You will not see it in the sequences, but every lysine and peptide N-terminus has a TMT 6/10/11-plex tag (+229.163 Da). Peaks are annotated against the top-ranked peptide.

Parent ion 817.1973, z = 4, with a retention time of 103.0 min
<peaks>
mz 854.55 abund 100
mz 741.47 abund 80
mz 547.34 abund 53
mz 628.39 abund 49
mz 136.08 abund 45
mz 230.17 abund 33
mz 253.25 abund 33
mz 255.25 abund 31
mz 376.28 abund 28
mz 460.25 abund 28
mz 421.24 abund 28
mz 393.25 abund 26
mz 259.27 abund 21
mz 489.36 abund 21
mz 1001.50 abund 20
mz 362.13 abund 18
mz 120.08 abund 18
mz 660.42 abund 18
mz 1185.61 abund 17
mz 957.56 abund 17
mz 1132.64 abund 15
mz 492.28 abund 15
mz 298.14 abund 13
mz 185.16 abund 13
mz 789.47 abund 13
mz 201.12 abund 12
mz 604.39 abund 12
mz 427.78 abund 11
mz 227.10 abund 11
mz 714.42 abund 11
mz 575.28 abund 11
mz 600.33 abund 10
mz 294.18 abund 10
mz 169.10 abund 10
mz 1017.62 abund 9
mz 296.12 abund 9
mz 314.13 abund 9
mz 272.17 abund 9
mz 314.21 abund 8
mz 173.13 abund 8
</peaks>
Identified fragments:
120.08 immonium F
136.08 immonium Y
169.10 internal-PA
173.13 internal-IS-CO
201.12 internal-IS
227.10 internal-PE
230.17 cleaved tag
296.12 internal-SPE-H2O
298.14 internal-PAE
314.13 internal-SPE
314.21 internal-LIS
376.28 y1
547.34 y3
628.39 b4
660.42 y4
741.47 b5
789.47 y5
854.55 b6
957.56 y7
1017.62 b7
1132.64 b8
Top candidate: IAVDLLYDTALISSGFSPESPAELGNK - high, 90%
PTMs: only the fixed ones
Elemental formula: C142[13C]8H239N31[15N]2O47
Backbone bonds with an ion: 10 of 26
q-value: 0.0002
From protein: Histidine kinase/HSP90-like ATPase domain-containing protein (KIW84_022757, A0A9D4YFN9)
Protein positions: 713-739
Observed mass: 3264.760 Da

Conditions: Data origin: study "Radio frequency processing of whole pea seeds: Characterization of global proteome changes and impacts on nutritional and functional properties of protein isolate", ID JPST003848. The biological material was derived from Lathyrus oleraceus subsp. oleraceus. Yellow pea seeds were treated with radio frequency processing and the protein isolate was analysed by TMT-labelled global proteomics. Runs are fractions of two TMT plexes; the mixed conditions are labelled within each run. Sample conditions: material: seed protein isolate. Protease used: trypsin. The peptides were measured on Q Exactive.